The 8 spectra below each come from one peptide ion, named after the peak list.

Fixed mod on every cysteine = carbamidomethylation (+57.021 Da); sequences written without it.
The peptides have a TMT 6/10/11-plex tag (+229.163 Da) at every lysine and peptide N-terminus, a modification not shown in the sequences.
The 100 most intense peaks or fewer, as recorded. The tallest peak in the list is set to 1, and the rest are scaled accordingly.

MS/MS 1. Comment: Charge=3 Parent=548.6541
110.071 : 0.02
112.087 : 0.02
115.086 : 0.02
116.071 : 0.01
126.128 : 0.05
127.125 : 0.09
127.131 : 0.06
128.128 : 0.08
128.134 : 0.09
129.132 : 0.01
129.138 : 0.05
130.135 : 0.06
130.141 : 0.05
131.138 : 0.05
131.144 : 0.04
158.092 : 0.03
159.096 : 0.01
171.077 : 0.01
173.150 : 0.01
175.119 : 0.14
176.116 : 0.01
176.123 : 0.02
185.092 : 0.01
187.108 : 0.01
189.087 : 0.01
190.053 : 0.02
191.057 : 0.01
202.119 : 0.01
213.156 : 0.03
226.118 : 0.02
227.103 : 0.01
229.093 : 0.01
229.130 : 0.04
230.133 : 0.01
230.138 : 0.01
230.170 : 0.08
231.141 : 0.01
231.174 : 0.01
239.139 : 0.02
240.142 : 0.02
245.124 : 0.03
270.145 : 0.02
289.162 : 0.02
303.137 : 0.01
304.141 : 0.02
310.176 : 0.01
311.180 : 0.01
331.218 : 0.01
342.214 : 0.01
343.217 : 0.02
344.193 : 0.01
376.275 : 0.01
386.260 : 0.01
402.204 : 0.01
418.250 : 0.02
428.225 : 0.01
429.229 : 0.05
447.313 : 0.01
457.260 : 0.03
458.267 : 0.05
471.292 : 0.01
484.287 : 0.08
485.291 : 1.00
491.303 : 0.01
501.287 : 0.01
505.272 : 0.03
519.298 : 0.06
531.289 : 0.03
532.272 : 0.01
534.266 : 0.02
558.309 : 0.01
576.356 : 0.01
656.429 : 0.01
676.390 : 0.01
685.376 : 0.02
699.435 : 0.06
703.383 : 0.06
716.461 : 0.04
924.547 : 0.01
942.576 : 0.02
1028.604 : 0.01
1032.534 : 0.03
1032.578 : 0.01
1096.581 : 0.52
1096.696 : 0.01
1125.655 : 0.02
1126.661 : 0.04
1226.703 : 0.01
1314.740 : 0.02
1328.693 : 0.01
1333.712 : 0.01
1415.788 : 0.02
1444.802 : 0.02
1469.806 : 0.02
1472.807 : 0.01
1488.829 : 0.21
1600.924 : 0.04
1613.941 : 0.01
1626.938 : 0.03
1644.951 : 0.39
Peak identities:
y_1: 175.119
y_4: 716.461
y_6²⁺: 471.292
y_7: 1028.604
y_8: 1125.655
y_9: 1226.703
b_1: 331.218
b_2: 418.250
b_3: 519.298
b_5: 703.383
y_1-NH3: 158.092
y_4-NH3: 699.435
y_6-NH3: 924.547
b_3-H2O: 501.287
b_5-H2O: 685.376
a_3: 491.303
R-NH3 immonium: 112.087
tag ion: 230.170
tag reporter: 126.128
tag reporter: 127.125
tag reporter: 127.131
tag reporter: 128.128
tag reporter: 128.134
tag reporter: 129.132
tag reporter: 129.138
tag reporter: 130.135
tag reporter: 130.141
tag reporter: 131.138
tag reporter: 131.144
y_1-NH3+i: 159.096
y_1+i: 176.123
tag ion+i: 231.174
Candidate peptides:
1. TSTPSPQPSKR - probable, 90%
Intensity explained: 28%
Backbone bonds with an ion: 7 of 10

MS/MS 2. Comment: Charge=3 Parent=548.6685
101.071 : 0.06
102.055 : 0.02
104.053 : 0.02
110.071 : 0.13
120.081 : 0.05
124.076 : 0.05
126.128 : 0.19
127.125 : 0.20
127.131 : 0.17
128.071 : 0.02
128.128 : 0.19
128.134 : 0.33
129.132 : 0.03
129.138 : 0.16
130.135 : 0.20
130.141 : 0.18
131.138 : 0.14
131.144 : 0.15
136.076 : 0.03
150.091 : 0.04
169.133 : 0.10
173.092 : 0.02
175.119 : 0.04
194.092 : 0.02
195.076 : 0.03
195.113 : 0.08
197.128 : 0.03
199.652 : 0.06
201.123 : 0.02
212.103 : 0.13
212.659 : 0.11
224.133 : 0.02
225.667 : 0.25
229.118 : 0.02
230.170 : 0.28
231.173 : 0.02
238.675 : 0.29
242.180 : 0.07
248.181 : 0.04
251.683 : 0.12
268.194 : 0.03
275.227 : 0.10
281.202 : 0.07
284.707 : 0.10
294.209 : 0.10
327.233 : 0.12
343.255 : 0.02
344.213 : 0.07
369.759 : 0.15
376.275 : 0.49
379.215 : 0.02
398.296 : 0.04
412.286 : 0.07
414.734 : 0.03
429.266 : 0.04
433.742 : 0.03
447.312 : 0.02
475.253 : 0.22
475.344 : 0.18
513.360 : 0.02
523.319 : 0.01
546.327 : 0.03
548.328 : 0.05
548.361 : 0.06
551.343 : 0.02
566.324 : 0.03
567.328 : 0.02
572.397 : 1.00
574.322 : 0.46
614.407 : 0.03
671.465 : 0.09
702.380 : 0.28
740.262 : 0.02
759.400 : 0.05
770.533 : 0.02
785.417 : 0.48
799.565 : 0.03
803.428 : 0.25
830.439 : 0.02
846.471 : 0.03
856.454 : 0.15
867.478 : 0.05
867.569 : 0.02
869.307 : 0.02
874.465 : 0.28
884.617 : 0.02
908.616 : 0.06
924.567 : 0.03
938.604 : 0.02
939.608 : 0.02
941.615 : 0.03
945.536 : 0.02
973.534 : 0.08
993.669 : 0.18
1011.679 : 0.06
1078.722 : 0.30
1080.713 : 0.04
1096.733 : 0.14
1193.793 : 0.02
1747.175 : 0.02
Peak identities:
y_1: 376.275
y_2: 475.344
y_3: 572.397
y_4: 671.465
y_5: 770.533
b_1: 344.213
b_2: 475.253
b_3: 574.322
b_4: 702.380
b_5: 803.428
b_6: 874.465
b_7: 973.534
b_5-H2O: 785.417
b_6-H2O: 856.454
a_3: 546.327
a_6: 846.471
a_7: 945.536
int(VP-CO): 169.133
int(TA): 173.092
int(VP): 197.128
Q immonium: 101.071
M immonium: 104.053
tag ion: 230.170
tag reporter: 126.128
tag reporter: 127.125
tag reporter: 127.131
tag reporter: 128.128
tag reporter: 128.134
tag reporter: 129.132
tag reporter: 129.138
tag reporter: 130.135
tag reporter: 130.141
tag reporter: 131.138
tag reporter: 131.144
tag ion+i: 231.173
Candidate peptides:
1. NMVQTAVVPVK - secure, 99%
Intensity explained: 63%
Backbone bonds with an ion: 10 of 10

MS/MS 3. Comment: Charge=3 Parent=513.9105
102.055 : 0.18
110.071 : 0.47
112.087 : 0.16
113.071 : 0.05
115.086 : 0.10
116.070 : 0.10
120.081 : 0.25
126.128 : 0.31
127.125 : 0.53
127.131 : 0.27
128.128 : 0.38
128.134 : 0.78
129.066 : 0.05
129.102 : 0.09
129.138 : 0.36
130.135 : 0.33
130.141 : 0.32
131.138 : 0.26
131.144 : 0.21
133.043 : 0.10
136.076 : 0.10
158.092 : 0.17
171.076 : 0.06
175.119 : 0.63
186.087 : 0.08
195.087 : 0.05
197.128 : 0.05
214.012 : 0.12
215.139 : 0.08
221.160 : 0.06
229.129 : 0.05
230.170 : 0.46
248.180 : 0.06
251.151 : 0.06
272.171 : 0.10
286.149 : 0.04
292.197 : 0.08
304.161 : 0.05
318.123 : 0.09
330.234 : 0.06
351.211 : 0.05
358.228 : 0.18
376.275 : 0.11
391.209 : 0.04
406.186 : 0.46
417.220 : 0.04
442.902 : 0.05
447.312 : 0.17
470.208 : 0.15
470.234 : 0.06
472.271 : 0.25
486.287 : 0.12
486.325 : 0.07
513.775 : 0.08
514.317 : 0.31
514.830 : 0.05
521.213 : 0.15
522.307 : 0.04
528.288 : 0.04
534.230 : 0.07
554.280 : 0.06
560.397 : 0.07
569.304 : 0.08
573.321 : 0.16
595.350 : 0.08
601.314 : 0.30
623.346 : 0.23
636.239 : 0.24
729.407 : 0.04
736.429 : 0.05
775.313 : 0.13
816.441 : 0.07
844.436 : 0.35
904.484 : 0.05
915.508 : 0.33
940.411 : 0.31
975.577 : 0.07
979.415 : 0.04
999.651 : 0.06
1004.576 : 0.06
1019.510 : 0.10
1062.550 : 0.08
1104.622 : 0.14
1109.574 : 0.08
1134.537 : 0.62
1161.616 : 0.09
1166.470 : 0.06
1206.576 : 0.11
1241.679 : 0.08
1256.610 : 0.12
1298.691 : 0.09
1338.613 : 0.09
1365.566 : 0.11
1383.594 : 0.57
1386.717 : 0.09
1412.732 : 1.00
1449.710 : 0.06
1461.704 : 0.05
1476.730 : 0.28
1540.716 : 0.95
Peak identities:
y_1: 175.119
y_3: 406.186
y_4: 521.213
y_5: 636.239
y_7²⁺: 470.208
b_1: 358.228
b_2: 472.271
b_3: 601.314
b_5: 904.484
b_6: 1019.510
b_7: 1134.537
y_1-NH3: 158.092
y_2-NH3: 318.123
y_6-NH3: 775.313
a_1: 330.234
a_3: 573.321
int(FRDD): 534.230
E immonium: 102.055
R-NH3 immonium: 112.087
F immonium: 120.081
C(cam) immonium: 133.043
tag ion: 230.170
tag reporter: 126.128
tag reporter: 127.125
tag reporter: 127.131
tag reporter: 128.128
tag reporter: 128.134
tag reporter: 129.138
tag reporter: 130.135
tag reporter: 130.141
tag reporter: 131.138
tag reporter: 131.144
Candidate peptides:
1. QNEFRDDACR - secure, 99%
Intensity explained: 49%
Backbone bonds with an ion: 7 of 9

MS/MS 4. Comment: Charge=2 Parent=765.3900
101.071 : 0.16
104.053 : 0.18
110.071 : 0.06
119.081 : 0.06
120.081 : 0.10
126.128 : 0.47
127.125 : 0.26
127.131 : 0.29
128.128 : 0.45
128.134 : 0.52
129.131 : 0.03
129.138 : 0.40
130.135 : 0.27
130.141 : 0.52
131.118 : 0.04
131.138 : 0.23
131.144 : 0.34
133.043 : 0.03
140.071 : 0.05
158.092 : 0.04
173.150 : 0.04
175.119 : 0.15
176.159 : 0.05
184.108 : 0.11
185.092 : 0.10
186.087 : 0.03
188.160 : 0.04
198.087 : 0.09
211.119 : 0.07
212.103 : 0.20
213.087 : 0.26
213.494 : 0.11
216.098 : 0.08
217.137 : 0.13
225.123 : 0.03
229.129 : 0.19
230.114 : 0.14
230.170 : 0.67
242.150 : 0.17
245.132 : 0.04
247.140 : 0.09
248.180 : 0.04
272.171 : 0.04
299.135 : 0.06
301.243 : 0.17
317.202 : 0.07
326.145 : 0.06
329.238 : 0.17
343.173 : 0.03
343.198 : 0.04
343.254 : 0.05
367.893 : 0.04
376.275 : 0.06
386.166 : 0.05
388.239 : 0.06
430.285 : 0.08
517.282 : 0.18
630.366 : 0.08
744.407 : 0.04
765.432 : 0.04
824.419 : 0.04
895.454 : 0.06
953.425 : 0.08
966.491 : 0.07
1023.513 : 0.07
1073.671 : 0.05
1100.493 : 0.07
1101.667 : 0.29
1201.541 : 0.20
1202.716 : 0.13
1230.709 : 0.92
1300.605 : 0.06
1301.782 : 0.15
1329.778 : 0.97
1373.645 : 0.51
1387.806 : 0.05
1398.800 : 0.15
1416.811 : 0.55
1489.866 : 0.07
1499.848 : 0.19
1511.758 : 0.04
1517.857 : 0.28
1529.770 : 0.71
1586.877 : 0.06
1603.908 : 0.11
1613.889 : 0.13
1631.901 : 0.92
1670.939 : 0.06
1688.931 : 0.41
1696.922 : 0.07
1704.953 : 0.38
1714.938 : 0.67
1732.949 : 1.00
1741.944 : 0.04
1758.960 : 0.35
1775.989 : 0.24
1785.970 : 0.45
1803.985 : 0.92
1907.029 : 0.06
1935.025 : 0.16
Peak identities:
y_1: 175.119
y_9: 953.425
y_10: 1100.493
y_11: 1201.541
b_1: 329.238
b_2: 430.285
b_5: 824.419
b_6: 895.454
b_7: 966.491
b_8: 1023.513
y_1-NH3: 158.092
y_3-NH3: 343.173
a_1: 301.243
precursor: 1529.770
Q immonium: 101.071
F immonium: 120.081
C(cam) immonium: 133.043
tag ion: 230.170
tag reporter: 126.128
tag reporter: 127.125
tag reporter: 127.131
tag reporter: 128.128
tag reporter: 128.134
tag reporter: 129.131
tag reporter: 129.138
tag reporter: 130.135
tag reporter: 130.141
tag reporter: 131.138
tag reporter: 131.144
Candidate peptides:
1. VTFSCAAGFGQR - probable, 90%
Intensity explained: 33%
Backbone bonds with an ion: 8 of 11

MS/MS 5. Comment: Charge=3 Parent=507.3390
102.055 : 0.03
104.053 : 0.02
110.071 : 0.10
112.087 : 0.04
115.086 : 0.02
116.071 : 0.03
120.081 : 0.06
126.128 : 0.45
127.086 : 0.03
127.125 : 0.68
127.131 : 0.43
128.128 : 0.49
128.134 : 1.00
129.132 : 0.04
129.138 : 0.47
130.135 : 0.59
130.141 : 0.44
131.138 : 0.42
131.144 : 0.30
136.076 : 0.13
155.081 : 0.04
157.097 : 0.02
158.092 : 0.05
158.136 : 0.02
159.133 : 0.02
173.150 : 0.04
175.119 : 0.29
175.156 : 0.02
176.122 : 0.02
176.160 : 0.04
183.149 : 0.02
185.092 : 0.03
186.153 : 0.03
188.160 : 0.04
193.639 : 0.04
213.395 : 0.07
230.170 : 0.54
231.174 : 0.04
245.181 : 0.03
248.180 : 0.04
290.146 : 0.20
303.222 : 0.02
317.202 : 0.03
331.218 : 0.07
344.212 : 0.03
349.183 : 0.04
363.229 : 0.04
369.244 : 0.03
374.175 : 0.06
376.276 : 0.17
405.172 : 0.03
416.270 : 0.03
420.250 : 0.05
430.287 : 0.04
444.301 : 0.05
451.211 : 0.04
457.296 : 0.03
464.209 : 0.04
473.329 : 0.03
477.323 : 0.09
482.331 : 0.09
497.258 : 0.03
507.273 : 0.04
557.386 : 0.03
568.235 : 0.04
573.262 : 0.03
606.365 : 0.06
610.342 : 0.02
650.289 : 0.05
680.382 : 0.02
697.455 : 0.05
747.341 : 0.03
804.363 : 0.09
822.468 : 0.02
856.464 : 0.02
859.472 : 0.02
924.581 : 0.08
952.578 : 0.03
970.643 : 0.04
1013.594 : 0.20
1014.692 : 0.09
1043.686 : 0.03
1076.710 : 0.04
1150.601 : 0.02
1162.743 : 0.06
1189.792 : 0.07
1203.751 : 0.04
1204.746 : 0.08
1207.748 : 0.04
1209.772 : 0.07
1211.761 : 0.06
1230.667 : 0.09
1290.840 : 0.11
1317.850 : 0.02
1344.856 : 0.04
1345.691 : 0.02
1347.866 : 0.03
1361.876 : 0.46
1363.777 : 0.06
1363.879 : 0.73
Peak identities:
y_1: 376.276
y_2: 477.323
y_3: 606.365
y_5: 1076.710
y_6: 1189.792
b_1: 331.218
b_2: 444.301
b_3: 557.386
b_5: 1043.686
a_1: 303.222
E immonium: 102.055
tag ion: 230.170
tag reporter: 126.128
tag reporter: 127.125
tag reporter: 127.131
tag reporter: 128.128
tag reporter: 128.134
tag reporter: 129.132
tag reporter: 129.138
tag reporter: 130.135
tag reporter: 130.141
tag reporter: 131.138
tag reporter: 131.144
tag ion+i: 231.174
Candidate peptides:
1. TLLKETK - probable, 90%
Intensity explained: 57%
Backbone bonds with an ion: 6 of 6

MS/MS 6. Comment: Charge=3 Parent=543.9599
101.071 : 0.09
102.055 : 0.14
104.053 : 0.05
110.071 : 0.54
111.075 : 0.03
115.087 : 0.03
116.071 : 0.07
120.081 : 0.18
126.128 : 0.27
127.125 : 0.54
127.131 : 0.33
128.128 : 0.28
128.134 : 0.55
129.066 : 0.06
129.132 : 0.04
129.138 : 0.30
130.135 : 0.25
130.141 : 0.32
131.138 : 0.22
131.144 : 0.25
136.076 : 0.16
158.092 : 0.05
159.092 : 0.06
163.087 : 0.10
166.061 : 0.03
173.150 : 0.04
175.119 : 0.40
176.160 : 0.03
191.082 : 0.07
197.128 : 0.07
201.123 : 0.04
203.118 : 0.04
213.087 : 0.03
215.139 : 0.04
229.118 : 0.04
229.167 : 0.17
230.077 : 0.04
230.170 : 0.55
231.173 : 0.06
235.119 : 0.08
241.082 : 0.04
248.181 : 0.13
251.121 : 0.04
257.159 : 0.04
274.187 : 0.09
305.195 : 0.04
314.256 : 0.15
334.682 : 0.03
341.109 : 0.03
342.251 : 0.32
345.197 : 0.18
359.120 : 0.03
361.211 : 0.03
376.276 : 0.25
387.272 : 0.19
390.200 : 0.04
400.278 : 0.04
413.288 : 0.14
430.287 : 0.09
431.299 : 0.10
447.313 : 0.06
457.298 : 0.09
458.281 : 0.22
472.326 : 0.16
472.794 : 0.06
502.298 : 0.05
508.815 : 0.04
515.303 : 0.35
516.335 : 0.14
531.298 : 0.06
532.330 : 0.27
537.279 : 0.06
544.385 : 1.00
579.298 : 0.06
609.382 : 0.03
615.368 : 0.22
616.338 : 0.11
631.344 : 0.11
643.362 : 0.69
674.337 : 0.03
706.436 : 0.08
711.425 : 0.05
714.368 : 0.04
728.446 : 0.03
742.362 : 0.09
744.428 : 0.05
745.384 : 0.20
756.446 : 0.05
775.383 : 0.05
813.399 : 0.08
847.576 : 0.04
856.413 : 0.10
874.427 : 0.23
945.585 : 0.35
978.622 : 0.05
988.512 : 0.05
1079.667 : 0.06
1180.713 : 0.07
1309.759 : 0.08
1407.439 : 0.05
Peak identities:
y_1: 175.119
y_2: 274.187
y_3: 387.272
y_4: 502.298
y_5: 616.338
y_6: 745.384
y_7: 874.427
b_1: 345.197
b_2: 458.281
b_3: 515.303
b_4: 643.362
b_5: 756.446
y_1-NH3: 158.092
y_2-NH3: 257.159
y_7-H2O: 856.413
a_2: 430.287
a_4: 615.368
a_5: 728.446
int(END-H2O): 341.109
int(END): 359.120
Q immonium: 101.071
E immonium: 102.055
tag ion: 230.170
tag reporter: 126.128
tag reporter: 127.125
tag reporter: 127.131
tag reporter: 128.128
tag reporter: 128.134
tag reporter: 129.132
tag reporter: 129.138
tag reporter: 130.135
tag reporter: 130.141
tag reporter: 131.138
tag reporter: 131.144
tag ion+i: 231.173
Candidate peptides:
1. DLGQIEENDLVR - secure, 99%
Intensity explained: 53%
Backbone bonds with an ion: 11 of 11

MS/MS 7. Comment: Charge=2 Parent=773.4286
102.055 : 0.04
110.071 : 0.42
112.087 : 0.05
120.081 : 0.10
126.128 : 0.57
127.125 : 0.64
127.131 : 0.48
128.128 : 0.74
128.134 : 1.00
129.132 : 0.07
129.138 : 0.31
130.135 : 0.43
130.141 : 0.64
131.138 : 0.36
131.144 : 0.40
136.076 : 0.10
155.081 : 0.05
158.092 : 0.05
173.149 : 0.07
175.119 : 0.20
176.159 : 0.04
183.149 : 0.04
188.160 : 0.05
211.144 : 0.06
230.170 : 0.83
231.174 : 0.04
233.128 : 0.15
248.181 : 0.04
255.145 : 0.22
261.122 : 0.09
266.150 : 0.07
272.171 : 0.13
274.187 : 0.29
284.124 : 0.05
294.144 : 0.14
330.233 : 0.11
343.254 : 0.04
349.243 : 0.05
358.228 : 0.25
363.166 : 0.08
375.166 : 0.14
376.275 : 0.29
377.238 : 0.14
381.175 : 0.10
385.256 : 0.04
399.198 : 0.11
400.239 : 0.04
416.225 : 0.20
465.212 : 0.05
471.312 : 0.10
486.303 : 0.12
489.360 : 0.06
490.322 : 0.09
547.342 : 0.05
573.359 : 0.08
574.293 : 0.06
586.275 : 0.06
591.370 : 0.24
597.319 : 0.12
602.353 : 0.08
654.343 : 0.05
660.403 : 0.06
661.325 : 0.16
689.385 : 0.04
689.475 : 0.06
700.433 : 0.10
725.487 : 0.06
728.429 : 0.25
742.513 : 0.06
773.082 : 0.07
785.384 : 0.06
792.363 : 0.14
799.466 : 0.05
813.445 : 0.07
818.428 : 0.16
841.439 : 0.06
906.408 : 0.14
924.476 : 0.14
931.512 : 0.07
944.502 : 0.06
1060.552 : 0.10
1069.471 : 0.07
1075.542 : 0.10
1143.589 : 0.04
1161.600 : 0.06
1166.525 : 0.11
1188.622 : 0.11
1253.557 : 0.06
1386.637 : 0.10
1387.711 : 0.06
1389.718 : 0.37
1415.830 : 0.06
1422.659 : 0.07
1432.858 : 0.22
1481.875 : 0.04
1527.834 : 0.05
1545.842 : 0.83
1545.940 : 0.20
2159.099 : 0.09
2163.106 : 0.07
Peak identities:
y_1: 175.119
y_2: 272.171
y_3: 385.256
y_4: 486.303
y_6: 728.429
y_8: 944.502
y_9: 1075.542
y_10: 1188.622
b_1: 358.228
b_2: 471.312
b_3: 602.353
b_4: 689.385
b_5: 818.428
b_6: 931.512
b_7: 1060.552
b_8: 1161.600
y_1-NH3: 158.092
y_2-NH3: 255.145
b_8-H2O: 1143.589
a_1: 330.233
precursor: 1545.842
E immonium: 102.055
R-NH3 immonium: 112.087
tag ion: 230.170
tag reporter: 126.128
tag reporter: 127.125
tag reporter: 127.131
tag reporter: 128.128
tag reporter: 128.134
tag reporter: 129.132
tag reporter: 129.138
tag reporter: 130.135
tag reporter: 130.141
tag reporter: 131.138
tag reporter: 131.144
tag ion+i: 231.174
Candidate peptides:
1. QLMSELETLPR - secure, 99%
Intensity explained: 60%
Backbone bonds with an ion: 10 of 10

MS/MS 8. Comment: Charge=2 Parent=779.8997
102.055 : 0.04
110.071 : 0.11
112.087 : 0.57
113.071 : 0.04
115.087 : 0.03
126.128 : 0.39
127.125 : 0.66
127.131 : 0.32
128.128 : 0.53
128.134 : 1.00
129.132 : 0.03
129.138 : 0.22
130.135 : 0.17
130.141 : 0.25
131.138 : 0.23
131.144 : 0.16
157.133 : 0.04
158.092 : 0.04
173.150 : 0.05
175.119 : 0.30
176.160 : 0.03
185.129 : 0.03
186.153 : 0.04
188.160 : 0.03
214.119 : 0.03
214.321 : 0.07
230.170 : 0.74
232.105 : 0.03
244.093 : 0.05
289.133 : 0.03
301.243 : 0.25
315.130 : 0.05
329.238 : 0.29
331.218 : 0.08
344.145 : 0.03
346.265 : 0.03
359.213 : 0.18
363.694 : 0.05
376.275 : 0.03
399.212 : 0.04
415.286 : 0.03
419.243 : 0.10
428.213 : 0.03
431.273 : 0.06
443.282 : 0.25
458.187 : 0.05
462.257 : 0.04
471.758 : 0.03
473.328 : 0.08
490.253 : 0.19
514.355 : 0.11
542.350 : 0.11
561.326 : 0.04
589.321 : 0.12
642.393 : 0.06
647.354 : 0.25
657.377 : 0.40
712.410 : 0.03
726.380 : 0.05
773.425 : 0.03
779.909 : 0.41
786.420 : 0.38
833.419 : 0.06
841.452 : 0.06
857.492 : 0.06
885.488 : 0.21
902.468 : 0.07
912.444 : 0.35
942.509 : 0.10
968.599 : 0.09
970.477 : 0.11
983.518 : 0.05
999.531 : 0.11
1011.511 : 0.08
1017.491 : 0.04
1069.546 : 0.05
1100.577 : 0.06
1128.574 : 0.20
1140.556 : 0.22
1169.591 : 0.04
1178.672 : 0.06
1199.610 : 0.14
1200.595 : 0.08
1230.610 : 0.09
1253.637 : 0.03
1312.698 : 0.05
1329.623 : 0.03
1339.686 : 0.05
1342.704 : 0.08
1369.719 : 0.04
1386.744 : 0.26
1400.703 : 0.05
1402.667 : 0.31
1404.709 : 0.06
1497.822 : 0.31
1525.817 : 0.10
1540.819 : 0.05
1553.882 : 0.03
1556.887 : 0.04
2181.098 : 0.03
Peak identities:
y_1: 175.119
y_3: 419.243
y_5: 647.354
y_7: 833.419
y_8: 970.477
y_9: 1069.546
y_10: 1200.595
b_1: 359.213
b_2: 490.253
b_3: 589.321
b_4: 726.380
b_5²⁺: 399.212
b_6: 912.444
b_7: 1011.511
b_8: 1140.556
b_9: 1253.637
y_1-NH3: 158.092
y_2-NH3: 289.133
a_1: 331.218
a_2: 462.257
a_3: 561.326
a_7: 983.518
int(DVE): 344.145
E immonium: 102.055
H immonium: 110.071
R-NH3 immonium: 112.087
tag ion: 230.170
tag reporter: 126.128
tag reporter: 127.125
tag reporter: 127.131
tag reporter: 128.128
tag reporter: 128.134
tag reporter: 129.132
tag reporter: 129.138
tag reporter: 130.135
tag reporter: 130.141
tag reporter: 131.138
tag reporter: 131.144
Candidate peptides:
1. EMVHADVELMR - secure, 99%
Intensity explained: 57%
Backbone bonds with an ion: 10 of 10

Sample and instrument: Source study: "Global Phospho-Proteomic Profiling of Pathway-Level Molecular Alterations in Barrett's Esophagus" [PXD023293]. The sample material stems from Homo sapiens. The proteins underwent trypsin digestion. The instrument was Q Exactive HF-X. The peak lists were processed by MaxQuant, which moves fragments of known charge to their 1+ m/z.